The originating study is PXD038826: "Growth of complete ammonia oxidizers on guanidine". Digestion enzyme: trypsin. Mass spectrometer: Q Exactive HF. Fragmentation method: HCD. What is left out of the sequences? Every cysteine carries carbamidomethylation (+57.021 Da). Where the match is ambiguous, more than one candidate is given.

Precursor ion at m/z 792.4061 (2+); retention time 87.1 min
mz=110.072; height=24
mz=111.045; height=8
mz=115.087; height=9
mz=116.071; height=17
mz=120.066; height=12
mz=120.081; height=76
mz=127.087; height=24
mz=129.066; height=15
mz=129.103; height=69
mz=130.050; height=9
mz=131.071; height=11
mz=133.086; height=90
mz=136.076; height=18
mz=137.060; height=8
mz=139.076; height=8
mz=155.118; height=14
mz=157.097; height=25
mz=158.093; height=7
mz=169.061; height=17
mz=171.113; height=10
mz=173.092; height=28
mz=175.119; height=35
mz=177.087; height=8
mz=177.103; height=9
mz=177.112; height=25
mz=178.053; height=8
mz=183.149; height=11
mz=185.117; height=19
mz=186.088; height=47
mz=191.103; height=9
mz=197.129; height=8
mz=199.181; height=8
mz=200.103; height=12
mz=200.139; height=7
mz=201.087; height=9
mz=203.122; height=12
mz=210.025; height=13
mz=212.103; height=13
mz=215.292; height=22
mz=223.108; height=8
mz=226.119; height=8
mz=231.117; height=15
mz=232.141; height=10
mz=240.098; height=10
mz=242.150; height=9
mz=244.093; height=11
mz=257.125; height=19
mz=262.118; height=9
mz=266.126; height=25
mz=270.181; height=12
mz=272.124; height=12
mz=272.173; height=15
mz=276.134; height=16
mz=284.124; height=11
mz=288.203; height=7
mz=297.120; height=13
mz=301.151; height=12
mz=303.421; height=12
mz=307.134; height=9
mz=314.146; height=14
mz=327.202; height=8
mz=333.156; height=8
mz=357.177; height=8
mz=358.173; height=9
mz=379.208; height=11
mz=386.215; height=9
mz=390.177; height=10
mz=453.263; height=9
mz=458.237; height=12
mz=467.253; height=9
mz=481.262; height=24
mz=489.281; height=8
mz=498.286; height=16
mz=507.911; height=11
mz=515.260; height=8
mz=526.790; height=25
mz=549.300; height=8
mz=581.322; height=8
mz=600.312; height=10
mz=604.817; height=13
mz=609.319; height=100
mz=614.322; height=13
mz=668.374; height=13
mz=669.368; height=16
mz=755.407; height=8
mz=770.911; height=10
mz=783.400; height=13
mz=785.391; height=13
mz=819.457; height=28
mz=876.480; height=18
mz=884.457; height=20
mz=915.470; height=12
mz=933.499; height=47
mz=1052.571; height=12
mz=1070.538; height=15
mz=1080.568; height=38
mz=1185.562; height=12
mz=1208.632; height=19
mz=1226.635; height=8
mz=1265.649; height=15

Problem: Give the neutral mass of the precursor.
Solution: A neutral mass of 1582.798 Da follows from (m/z − 1.00728) × 2.

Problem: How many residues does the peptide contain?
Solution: Length: 15 residues.

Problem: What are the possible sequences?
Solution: VMIHQPLGGFQGQAT
Match confidence: firm

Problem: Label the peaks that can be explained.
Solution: 110.072: immonium H | 120.066: y1 | 120.081: immonium F | 173.092: y2-H2O | 191.103: y2 | 203.122: a2 | 231.117: b2 | 257.125: int. GQA | 262.118: int. GGF | 301.151: y3-H2O | 314.146: int. QGQ | 333.156: int. GFQ | 358.173: y4-H2O | 379.208: int. IHQ | 390.177: int. GGFQ | 453.263: a4 | 467.253: b9++ | 481.262: b4 | 581.322: a5 | 600.312: int. PLGGFQ | 604.817: b11++ | 609.319: b5 | 783.400: prec-H2O++ | 819.457: b7 | 876.480: b8 | 933.499: b9 | 1052.571: a10 | 1080.568: b10 | 1208.632: b11 | 1265.649: b12